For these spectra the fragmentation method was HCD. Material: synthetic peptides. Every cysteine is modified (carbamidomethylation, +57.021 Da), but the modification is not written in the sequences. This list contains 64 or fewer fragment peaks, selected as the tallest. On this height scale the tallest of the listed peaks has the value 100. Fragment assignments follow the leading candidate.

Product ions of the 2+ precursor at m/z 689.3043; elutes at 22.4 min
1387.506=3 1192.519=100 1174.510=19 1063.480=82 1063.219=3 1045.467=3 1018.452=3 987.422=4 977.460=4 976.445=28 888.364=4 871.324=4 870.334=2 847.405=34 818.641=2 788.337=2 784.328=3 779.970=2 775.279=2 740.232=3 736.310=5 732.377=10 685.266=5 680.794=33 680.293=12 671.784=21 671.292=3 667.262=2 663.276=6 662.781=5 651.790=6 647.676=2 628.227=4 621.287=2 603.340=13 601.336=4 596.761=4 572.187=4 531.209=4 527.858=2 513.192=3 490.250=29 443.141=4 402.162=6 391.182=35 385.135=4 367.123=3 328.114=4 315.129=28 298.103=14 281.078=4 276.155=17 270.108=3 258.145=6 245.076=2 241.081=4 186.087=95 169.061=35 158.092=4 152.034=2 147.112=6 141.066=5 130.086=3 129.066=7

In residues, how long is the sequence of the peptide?
12 residues long.

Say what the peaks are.
y1-NH3+ (130.086) | y1+ (147.112) | a2+ (158.092) | b2-NH3+ (169.061) | b2+ (186.087) | ED internal (245.076) | y2-H2O+ (258.145) | y2+ (276.155) | b3-NH3+ (298.103) | b3+ (315.129) | b4-NH3+ (385.135) | y3+ (391.182) | b4+ (402.162) | y4+ (490.250) | b5-H2O+ (513.192) | b5+ (531.209) | y10++ (596.761) | y5+ (603.340) | b6-H2O+ (628.227) | y11-H2O++ (651.790) | p-H2O++ (680.293) | p-NH3++ (680.794) | y6+ (732.377) | b7+ (775.279) | y7+ (847.405) | b8-NH3+ (871.324) | b8+ (888.364) | y8+ (976.445) | b9+ (987.422) | y9-H2O+ (1045.467) | y9+ (1063.480) | y10-H2O+ (1174.510) | y10+ (1192.519)

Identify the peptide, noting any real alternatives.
{"GQESEDEIVDEK": 0.99}

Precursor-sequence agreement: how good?
The calculated m/z is 689.3044, so the error is -0.2 ppm.

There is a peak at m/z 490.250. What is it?
At m/z 490.250 the ion is y4+, which denotes the last 4 residues (VDEK), charge 1+.

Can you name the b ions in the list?
b2, b3, b4, b5, b7, b8 and b9.

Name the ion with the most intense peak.
Ion: y10+. m/z: 1192.519. Corresponds to the last 10 residues (ESEDEIVDEK), charge 1+.